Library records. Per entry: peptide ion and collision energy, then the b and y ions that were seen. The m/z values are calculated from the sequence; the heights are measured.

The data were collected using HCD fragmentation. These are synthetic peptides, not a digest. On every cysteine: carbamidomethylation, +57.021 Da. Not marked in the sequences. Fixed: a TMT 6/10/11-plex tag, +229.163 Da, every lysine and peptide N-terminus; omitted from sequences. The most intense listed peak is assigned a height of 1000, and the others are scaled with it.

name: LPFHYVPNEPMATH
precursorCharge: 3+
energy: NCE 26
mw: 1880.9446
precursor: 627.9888
(156.077, 297) y_1,
(257.124, 54) y_2,
(328.162, 27) y_3,
(343.254, 27) b_1,
(362.721, 676) b_4^2,
(444.252, 1000) b_5^2,
(448.700, 216) y_8^2,
(493.787, 729) b_6^2,
(498.234, 27) y_9^2,
(556.255, 135) y_5,
(587.375, 189) b_3,
(663.856, 81) b_9^2,
(724.434, 108) b_4,
(777.902, 27) b_11^2,
(813.421, 54) b_12^2,
(863.945, 108) b_13^2,
(887.498, 54) b_5,
(896.393, 729) y_8,
(986.566, 135) b_6,
(995.461, 81) y_9,
(1158.525, 54) y_10

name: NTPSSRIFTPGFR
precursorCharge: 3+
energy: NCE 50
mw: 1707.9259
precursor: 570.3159
(175.119, 1000) y_1,
(238.634, 30) y_4^2,
(322.187, 80) y_2,
(344.213, 630) b_1,
(379.209, 90) y_3,
(436.743, 190) b_6^2,
(445.261, 770) b_2,
(476.262, 450) y_4,
(493.285, 40) b_7^2,
(566.819, 30) b_8^2,
(577.309, 120) y_5,
(584.317, 40) y_10^2,
(617.343, 30) b_9^2,
(629.346, 180) b_4,
(716.378, 100) b_5,
(724.378, 230) y_6,
(837.462, 150) y_7,
(985.563, 20) b_7

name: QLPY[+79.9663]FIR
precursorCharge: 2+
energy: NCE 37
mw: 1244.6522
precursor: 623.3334
(175.119, 990) y_1,
(288.203, 80) y_2,
(358.229, 940) b_1,
(388.181, 30) y_5^2,
(435.271, 40) y_3,
(471.313, 1000) b_2,
(568.366, 30) b_3,
(678.301, 20) y_4,
(775.354, 470) y_5,
(811.395, 230) b_4,
(888.438, 300) y_6,
(958.464, 210) b_5,
(1071.548, 150) b_6

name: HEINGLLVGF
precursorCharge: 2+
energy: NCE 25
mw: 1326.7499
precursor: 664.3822
(166.086, 70) y_1,
(223.108, 80) y_2,
(322.176, 100) y_3,
(390.714, 230) b_5^2,
(435.260, 40) y_4,
(447.256, 920) b_6^2,
(496.272, 10) b_2,
(503.798, 1000) b_7^2,
(553.332, 150) b_8^2,
(581.843, 100) b_9^2,
(609.356, 30) b_3,
(723.399, 30) b_4,
(780.420, 40) b_5,
(893.504, 220) b_6,
(1006.588, 220) b_7,
(1105.657, 20) b_8

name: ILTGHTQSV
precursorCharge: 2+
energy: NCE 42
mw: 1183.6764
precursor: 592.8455
(118.086, 50) y_1,
(205.118, 50) y_2,
(343.254, 310) b_1,
(376.237, 270) b_5^2,
(426.761, 260) b_6^2,
(456.338, 250) b_2,
(490.790, 30) b_7^2,
(534.306, 20) b_8^2,
(557.386, 280) b_3,
(614.407, 1000) b_4,
(751.466, 90) b_5,
(852.514, 10) b_6

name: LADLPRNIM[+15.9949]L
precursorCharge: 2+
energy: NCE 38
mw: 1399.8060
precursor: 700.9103
(279.137, 77) y_2,
(343.254, 269) b_1,
(414.291, 115) b_2,
(448.282, 154) b_6^2,
(505.303, 115) b_7^2,
(529.318, 1000) b_3,
(561.845, 96) b_8^2,
(635.363, 58) b_9^2,
(642.402, 385) b_4,
(759.418, 58) y_6,
(872.502, 135) y_7,
(987.529, 19) y_8,
(1058.566, 58) y_9

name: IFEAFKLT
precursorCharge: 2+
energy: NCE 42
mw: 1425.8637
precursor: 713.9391
(343.254, 940) b_1,
(490.323, 430) b_2,
(590.407, 310) y_3,
(597.868, 370) b_6^2,
(619.365, 1000) b_3,
(654.410, 100) b_7^2,
(690.402, 770) b_4,
(737.476, 230) y_4,
(808.513, 260) y_5,
(837.471, 370) b_5,
(937.556, 210) y_6,
(1084.624, 270) y_7

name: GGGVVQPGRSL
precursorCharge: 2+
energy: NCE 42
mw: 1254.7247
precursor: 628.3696
(132.102, 40) y_1,
(219.134, 140) y_2,
(287.192, 130) b_1,
(344.213, 60) b_2,
(375.235, 40) y_3,
(401.235, 290) b_3,
(432.257, 30) y_4,
(500.303, 1000) b_4,
(519.306, 200) b_9^2,
(529.309, 320) y_5,
(562.822, 60) b_10^2,
(599.371, 700) b_5,
(657.368, 60) y_6,
(727.430, 510) b_6,
(756.436, 60) y_7,
(855.505, 20) y_8,
(881.504, 40) b_8,
(912.526, 30) y_9,
(969.548, 60) y_10

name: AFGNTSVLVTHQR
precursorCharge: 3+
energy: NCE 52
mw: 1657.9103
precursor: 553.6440
(175.119, 500) y_1,
(220.622, 100) y_3^2,
(271.146, 30) y_4^2,
(301.207, 1000) b_1,
(303.178, 260) y_2,
(440.236, 180) y_3,
(448.276, 720) b_2,
(505.297, 910) b_3,
(541.284, 320) y_4,
(619.340, 690) b_4,
(640.353, 250) y_5,
(720.388, 190) b_5,
(753.437, 150) y_6,
(807.420, 140) b_6,
(852.505, 30) y_7,
(906.488, 20) b_7,
(939.537, 10) y_8